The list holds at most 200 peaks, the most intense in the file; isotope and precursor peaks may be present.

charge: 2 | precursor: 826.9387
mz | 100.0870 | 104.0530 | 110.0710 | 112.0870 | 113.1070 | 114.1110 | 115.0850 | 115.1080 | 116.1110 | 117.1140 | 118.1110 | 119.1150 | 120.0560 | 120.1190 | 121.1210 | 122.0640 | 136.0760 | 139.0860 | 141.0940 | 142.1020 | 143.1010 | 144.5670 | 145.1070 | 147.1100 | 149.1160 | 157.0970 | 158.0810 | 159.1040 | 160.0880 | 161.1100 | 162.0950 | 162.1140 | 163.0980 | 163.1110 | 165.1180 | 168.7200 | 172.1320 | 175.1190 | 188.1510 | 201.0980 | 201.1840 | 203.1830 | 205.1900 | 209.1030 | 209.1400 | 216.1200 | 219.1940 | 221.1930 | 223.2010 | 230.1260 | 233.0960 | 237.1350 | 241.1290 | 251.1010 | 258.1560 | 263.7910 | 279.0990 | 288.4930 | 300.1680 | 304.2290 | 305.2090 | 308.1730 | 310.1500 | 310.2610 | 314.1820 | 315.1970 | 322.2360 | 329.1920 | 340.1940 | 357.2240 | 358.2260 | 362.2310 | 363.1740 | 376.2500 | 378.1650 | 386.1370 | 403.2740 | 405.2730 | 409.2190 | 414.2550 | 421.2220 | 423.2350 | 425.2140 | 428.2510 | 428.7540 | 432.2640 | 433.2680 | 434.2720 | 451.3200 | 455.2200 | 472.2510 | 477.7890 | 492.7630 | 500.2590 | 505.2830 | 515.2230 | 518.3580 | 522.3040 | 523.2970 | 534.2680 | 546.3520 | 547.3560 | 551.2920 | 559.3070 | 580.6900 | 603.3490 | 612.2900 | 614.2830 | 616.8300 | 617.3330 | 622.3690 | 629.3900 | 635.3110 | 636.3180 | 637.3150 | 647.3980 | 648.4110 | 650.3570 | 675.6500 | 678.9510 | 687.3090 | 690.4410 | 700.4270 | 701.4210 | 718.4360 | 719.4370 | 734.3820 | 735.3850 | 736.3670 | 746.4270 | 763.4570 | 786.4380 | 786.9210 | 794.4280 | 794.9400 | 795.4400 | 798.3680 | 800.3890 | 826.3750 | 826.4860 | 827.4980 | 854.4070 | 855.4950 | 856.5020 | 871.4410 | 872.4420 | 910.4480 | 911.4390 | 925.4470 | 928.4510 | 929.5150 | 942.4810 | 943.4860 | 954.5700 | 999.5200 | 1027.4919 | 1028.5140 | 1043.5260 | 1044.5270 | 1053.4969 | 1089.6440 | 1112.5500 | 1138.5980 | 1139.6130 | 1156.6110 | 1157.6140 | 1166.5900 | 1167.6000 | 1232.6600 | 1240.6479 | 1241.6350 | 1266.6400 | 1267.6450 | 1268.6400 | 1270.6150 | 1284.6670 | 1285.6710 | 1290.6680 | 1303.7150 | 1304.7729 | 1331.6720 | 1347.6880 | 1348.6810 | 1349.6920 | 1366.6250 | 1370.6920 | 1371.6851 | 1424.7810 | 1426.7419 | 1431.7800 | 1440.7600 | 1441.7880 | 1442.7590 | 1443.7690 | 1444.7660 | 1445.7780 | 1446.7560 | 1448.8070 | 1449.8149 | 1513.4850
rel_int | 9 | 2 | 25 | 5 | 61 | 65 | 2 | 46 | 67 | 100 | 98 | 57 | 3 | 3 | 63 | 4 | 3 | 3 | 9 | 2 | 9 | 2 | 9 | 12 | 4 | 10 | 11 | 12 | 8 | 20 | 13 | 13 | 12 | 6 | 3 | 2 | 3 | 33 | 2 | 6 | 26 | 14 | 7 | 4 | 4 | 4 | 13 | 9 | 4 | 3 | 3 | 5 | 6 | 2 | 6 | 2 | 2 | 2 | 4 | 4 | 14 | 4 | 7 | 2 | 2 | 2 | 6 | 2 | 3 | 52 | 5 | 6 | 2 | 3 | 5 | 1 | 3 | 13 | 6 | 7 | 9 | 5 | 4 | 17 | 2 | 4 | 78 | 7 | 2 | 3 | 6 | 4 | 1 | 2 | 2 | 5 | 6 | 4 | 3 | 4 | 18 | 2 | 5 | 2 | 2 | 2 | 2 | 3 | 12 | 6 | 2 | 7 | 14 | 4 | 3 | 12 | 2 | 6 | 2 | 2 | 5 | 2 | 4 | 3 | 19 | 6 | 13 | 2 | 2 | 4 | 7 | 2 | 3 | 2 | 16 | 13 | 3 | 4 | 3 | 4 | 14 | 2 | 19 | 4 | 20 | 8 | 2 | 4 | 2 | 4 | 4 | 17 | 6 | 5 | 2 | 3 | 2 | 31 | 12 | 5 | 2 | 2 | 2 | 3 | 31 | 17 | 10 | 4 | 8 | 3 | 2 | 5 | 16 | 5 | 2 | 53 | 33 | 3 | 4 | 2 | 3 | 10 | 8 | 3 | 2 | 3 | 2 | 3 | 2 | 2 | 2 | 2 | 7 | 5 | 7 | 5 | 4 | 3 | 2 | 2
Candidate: (itraq8)-QITAHVYDVM(ox)R
Posterior probability: 0.99
Alternative assignments: n/a
PTMs: an iTRAQ 8-plex tag on the N-terminus and oxidation on M10; Chemical formula: C65[13C]7H117N20[15N]O21S; Calculated mass: 1651.8659 Da; Share of listed intensity explained: 64%; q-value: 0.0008; Taxon: Phaeodactylum tricornutum; Precursor neutral mass: 1651.863 Da; Residues the ladder does not order: V9-M10
Interpreted peaks: 104.05: immonium M | 110.07: immonium H | 112.09: immonium R-NH3 | 113.11: tag reporter | 114.11: tag reporter | 115.11: tag reporter | 116.11: tag reporter | 117.11: tag reporter | 118.11: tag reporter | 119.12: tag reporter | 120.12: tag reporter | 121.12: tag reporter | 136.08: immonium Y | 175.12: y1 | 258.16: y2-CH4SO | 305.21: tag ion | 308.17: int(AHV) | 310.15: int(TAH) | 357.22: y3-CH4SO | 358.23: y3-CH4SO isotope | 378.17: int(VYD) | 405.27: a1 | 409.22: int(TAHV) | 421.22: y3 | 423.24: int(ITAH) | 428.25: b5++ | 428.75: b5++ isotope | 433.27: b1 | 434.27: b1 isotope | 472.25: y4-CH4SO | 477.79: b6++ | 515.22: int(HVYD) | 518.36: a2 | 546.35: b2 | 547.36: b2 isotope | 559.31: b7++ | 616.83: b8++ | 617.33: b8++ isotope | 629.39: b3-H2O | 635.31: y5-CH4SO | 636.32: y5-CH4SO isotope | 647.40: b3 | 690.44: a4 | 700.43: b4-H2O | 701.42: b4-NH3 | 718.44: b4 | 719.44: b4 isotope | 734.38: y6-CH4SO | 735.39: y6-CH4SO isotope | 794.94: precursor-CH4SO++ | 795.44: precursor-CH4SO++ isotope | 798.37: y6 | 827.50: a5 | 855.50: b5 | 856.50: b5 isotope | 871.44: y7-CH4SO | 872.44: y7-CH4SO isotope | 942.48: y8-CH4SO | 943.49: y8-CH4SO isotope | 954.57: b6 | 1043.53: y9-CH4SO | 1044.53: y9-CH4SO isotope | 1156.61: y10-CH4SO | 1157.61: y10-CH4SO isotope | 1232.66: b8

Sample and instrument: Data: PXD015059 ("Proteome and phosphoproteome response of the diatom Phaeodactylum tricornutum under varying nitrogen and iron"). The biological source of the sample is Phaeodactylum tricornutum. Trypsin digestion, iTRAQ 8-plex labelling, fractionation, IMAC phosphopeptide enrichment for phospho runs, LC-MS/MS on LTQ Orbitrap Velos or Velos Pro. Sample details: material: cells. Protein digestion was performed with trypsin. Data acquired on LTQ Orbitrap Velos.